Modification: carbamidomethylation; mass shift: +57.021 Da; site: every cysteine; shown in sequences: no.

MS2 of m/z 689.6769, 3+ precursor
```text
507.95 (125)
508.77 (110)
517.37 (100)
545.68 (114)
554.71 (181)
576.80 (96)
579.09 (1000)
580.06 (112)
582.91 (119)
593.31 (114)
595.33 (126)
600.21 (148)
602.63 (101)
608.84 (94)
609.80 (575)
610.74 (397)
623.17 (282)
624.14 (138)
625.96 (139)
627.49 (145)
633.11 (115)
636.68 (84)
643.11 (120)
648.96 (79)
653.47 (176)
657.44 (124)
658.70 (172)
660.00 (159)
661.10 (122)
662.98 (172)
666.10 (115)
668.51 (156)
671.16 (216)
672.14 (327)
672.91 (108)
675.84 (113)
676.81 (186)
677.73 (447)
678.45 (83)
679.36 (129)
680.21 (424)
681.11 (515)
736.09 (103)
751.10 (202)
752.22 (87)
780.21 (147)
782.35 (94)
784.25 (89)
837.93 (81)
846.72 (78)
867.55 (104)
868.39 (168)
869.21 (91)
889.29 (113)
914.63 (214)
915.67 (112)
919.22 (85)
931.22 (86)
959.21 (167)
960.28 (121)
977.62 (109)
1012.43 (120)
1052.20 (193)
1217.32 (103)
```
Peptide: LTGRPSMTDEEVKDFVSR
Confidence in the match: probable
Chemical formula: C87H143N25O31S
Error: -0.7 ppm
Bonds covered: 7 of 17
Taxon: Ceratopteris richardii
Precursor neutral mass: 2066.009 Da
Residues the ladder does not order: T2-M7, T8-D9, F15-R18
Ions assigned:
554.71  y9 2+
623.17  y5
624.14  y5 iso1
658.70  b12 2+
662.98  y11 2+
751.10  y6
752.22  y6 iso1
780.21  b14 2+
959.21  b9
960.28  b9 iso1
977.62  y17 2+
1217.32  b11

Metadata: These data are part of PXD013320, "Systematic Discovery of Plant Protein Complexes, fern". The sample comes from Ceratopteris richardii. Digestion of the proteins employed trypsin. Instrument of acquisition: Orbitrap Fusion. MS2 resolution: low (0.5 m/z tolerance).